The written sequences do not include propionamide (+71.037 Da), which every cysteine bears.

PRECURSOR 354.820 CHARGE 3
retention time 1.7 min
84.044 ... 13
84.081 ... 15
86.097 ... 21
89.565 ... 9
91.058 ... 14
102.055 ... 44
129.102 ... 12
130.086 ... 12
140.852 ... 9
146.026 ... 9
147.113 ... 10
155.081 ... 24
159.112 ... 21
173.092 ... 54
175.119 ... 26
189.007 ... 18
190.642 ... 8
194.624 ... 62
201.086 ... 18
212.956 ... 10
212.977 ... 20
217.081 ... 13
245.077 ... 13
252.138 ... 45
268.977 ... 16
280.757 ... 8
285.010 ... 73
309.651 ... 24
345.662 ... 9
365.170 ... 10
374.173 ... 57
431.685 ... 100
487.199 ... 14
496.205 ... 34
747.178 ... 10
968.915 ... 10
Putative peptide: AEDEDDGRR
Assignment confidence: 99%
Mods: none
Molecular formula: C39H63N15O20
Share of listed intensity explained: 61%
Bonds covered: 7 of 8
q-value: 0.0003
Protein's organism: Bos taurus
Observed mass: 1061.438 Da
Residues whose order the peaks leave open: G7-R8
Annotated peaks: 84.044 is immonium E-H2O, 102.055 is immonium E, 173.092 is a2, 175.119 is y1, 194.624 is y3++, 201.086 is b2, 217.081 is ED-CO internal, 245.077 is ED internal, 252.138 is y4++, 309.651 is y5++, 365.170 is y6-H2O++, 374.173 is y6++, 431.685 is y7++, 487.199 is y8-H2O++, 496.205 is y8++

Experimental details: Biological source: Bos taurus. Sample conditions: strain: German Holstein; material: kidney cortex and medulla; medium: total mixed ration, 15% crude protein. Protease: trypsin. The peptides were measured on Q Exactive HF.